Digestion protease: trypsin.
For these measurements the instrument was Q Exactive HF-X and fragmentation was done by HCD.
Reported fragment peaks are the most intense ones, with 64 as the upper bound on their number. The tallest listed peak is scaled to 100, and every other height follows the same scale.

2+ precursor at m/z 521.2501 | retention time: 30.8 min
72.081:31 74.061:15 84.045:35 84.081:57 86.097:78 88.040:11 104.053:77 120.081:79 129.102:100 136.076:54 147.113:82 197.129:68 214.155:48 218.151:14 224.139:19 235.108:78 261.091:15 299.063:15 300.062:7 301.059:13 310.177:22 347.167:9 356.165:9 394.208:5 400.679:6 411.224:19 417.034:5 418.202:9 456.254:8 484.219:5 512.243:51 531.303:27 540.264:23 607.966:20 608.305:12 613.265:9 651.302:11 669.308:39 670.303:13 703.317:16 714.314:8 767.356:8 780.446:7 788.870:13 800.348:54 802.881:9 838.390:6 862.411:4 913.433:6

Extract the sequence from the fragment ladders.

Charge 2+ and m/z 521.2501 put the neutral mass of the precursor at 1040.486 Da.

From a start of water plus a proton (19.018), the y ions read from the C-terminal end:
y1 147.113: +128.095 = K
y2 310.177: +163.064 = Y
y3 411.224: +101.047 = T
y4 540.264: +129.040 = E
y5 669.308: +129.044 = E
y6 800.348: +131.040 = M
y7 913.433: +113.085 = L/I
Mass difference, last y ion to MH+: 128.06 = Q

The matched peptide reads QIMEETYK and has a calculated mass of 1040.485 Da. The steps do not tell L from I, so the letters chosen there are not shown by the ladders.

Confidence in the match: near certain
Explained peaks:
ion	m/z
imm T	74.061
imm E-H2O	84.045
imm K-NH3	84.081
imm L/I	86.097
imm M	104.053
y1-H2O	129.102
imm Y	136.076
y1	147.113
a2	214.155
b2-H2O	224.139
internal ME	261.091
y2	310.177
b3-NH3	356.165
y6++	400.679
y3	411.224
b4-H2O	484.219
precursor-H2O++	512.243
y4	540.264
b5-H2O	613.265
y5-H2O	651.302
y5	669.308
b6-H2O	714.314
y6	800.348
y7	913.433